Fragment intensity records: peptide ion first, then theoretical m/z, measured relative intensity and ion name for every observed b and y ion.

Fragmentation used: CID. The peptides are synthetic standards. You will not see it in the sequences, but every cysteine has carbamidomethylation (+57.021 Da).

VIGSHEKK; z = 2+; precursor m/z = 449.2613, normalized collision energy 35
147.113 / 9% <y1>;
213.160 / 25% <b2>;
270.181 / 2% <b3>;
275.208 / 22% <y2>;
343.185 / 12% <y6^2>;
357.213 / 3% <b4>;
376.208 / 1% <b7^2>;
399.727 / 15% <y7^2>;
404.250 / 20% <y3>;
494.272 / 4% <b5>;
541.309 / 2% <y4>;
623.315 / 37% <b6>;
628.341 / 4% <y5>;
685.363 / 100% <y6>;
751.410 / 18% <b7>;
798.447 / 2% <y7>

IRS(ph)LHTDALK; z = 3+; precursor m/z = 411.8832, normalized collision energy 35
130.602 / 25% <y2^2>;
147.113 / 38% <y1>;
219.099 / 9% <b3^2>;
260.197 / 5% <y2>;
270.192 / 9% <b2>;
274.158 / 5% <y5^2>;
331.234 / 50% <y3>;
342.687 / 36% <y6^2>;
344.171 / 50% <b5^2>;
394.694 / 17% <b6^2>;
399.229 / 64% <y7^2>;
437.191 / 15% <b3>;
446.261 / 18% <y4>;
452.208 / 100% <b7^2>;
482.729 / 9% <y8^2>;
487.726 / 92% <b8^2>;
544.268 / 35% <b9^2>;
547.309 / 78% <y5>;
560.779 / 15% <y9^2>;
687.334 / 4% <b5>;
974.445 / 5% <b8>

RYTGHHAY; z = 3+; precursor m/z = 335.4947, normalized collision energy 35
182.081 / 26% <y1>;
211.113 / 1% <b3^2>;
253.118 / 14% <y2>;
264.122 / 3% <y4^2>;
292.632 / 3% <y5^2>;
308.154 / 2% <b5^2>;
320.172 / 23% <b2>;
376.683 / 41% <b6^2>;
390.177 / 3% <y3>;
412.202 / 52% <b7^2>;
421.219 / 100% <b3>;
424.688 / 3% <y7^2>;
478.241 / 2% <b4>;
527.236 / 4% <y4>;
584.258 / 3% <y5>;
615.300 / 9% <b5>